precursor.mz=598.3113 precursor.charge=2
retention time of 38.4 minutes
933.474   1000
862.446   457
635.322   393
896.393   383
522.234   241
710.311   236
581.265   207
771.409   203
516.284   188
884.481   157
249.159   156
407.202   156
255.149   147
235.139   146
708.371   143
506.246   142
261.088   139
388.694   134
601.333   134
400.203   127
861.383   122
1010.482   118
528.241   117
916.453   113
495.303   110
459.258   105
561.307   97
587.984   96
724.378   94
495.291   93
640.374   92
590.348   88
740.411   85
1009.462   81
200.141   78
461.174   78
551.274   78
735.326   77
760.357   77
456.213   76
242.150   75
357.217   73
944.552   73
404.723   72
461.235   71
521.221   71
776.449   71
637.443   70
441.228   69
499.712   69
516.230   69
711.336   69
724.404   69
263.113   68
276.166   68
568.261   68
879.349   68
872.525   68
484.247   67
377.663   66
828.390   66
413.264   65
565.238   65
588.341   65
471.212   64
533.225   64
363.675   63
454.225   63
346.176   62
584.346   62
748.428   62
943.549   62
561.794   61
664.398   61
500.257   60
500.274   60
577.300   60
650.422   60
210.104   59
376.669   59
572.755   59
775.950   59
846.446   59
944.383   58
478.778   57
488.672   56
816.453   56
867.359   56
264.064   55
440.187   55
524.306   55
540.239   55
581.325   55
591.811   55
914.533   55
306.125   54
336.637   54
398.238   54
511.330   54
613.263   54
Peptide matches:
* YVANLLDMTR, near certain
Chemical formula: C52H86N14O16S; Error: +1.1 ppm; Bond coverage: 6 of 9; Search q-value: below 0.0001; Source protein: histidine kinase (kdpD, A0A0H3C8H5); Protein positions: 715-724; Taxon: Caulobacter vibrioides; Order taken from the database: Y1-V2, N4-L5, T9-R10
Explained peaks: 276.166 y(2) | 398.238 internal VANL | 407.202 y(3) | 522.234 y(4) | 561.307 b(5) | 635.322 y(5) | 771.409 b(7)-H2O | 862.446 y(7) | 916.453 y(8)-NH3 | 933.474 y(8)

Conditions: Derived from Caulobacter vibrioides NA1000. Experimental condition: strain: NA1000; material: whole cells. Digestion enzyme: trypsin. Instrument used: timsTOF Pro.